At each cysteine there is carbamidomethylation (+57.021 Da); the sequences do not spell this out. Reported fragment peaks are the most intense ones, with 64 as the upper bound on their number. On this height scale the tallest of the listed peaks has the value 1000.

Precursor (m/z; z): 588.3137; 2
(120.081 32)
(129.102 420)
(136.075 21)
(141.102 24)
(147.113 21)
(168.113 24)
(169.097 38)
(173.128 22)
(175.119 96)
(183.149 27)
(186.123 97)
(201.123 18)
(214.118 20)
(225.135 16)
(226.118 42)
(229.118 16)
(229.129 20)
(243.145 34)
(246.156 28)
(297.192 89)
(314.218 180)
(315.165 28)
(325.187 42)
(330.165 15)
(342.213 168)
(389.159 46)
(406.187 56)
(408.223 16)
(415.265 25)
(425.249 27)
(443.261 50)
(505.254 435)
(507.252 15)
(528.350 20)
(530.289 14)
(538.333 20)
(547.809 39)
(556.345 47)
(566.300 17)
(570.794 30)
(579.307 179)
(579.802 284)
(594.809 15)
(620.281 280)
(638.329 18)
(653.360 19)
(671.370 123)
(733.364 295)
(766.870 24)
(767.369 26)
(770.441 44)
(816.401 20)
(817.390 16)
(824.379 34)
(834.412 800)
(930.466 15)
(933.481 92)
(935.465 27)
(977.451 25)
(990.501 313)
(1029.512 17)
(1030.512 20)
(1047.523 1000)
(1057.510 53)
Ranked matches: {"KGGVTLDVCAR": "99%"}
PTMs: only the fixed ones | Elemental formula: C48H86N16O16S | Calculated monoisotopic mass: 1174.6128 Da | Error: +0.0 ppm | Taxon: Candida albicans | Stretches of unproven order: none
Ions assigned: {"168.113": "b2-H2O", "169.097": "b2-NH3", "173.128": "internal VT-CO", "175.119": "y1", "186.123": "b2", "201.123": "internal VT", "214.118": "internal GGV", "225.135": "b3-H2O", "226.118": "b3-NH3", "229.118": "internal LD", "229.129": "y2-NH3", "243.145": "b3", "246.156": "y2", "314.218": "a4", "315.165": "internal GGVT", "325.187": "b4-NH3", "330.165": "internal TLD", "342.213": "b4", "389.159": "y3-NH3", "406.187": "y3", "415.265": "a5", "425.249": "b5-H2O", "443.261": "b5", "505.254": "y4", "528.350": "a6", "538.333": "b6-H2O", "556.345": "b6", "579.307": "prec-H2O 2+", "579.802": "prec-NH3 2+", "620.281": "y5", "653.360": "b7-H2O", "671.370": "b7", "733.364": "y6", "770.441": "b8", "816.401": "y7-H2O", "817.390": "y7-NH3", "834.412": "y7", "930.466": "b9", "933.481": "y8", "990.501": "y9", "1029.512": "y10-H2O", "1030.512": "y10-H2O isotope", "1047.523": "y10"}

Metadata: Sampled organism(s): Candida albicans. Conditions of this sample: strain: SC5314; material: biofilm-derived extracellular vesicles; medium: RPMI 1640 with HEPES; time: 48 h biofilm growth. Enzyme: trypsin. Instrument: Q Exactive HF.